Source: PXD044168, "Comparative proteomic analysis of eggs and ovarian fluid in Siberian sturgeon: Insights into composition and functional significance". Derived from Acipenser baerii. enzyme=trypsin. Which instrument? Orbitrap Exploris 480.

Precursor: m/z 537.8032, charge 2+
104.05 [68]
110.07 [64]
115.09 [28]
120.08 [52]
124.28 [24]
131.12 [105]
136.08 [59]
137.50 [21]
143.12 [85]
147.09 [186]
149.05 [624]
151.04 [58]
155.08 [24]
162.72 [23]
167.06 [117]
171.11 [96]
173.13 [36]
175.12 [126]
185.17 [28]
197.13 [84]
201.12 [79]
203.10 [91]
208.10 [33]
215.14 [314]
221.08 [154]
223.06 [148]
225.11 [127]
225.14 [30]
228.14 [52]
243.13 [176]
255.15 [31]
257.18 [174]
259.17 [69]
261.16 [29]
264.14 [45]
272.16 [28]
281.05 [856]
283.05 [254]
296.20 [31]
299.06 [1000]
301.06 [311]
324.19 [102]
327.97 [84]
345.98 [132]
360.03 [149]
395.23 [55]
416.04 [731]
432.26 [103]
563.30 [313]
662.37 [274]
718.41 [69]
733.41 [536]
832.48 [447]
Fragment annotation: 175.12 y1, 432.26 y4, 563.30 y5, 662.37 y6, 733.41 y7, 832.48 y8, 243.13 b2, 324.19 b3-H2O, 395.23 b4-H2O, 215.14 a2, 104.05 immonium M
Matches:
#1 ELVAVMSAVR - near certain
PTMs: none
Explained intensity: 28%
Bonds covered: 6 of 9
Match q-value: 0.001
Order not shown by the fragments: E1-L2, S7-V9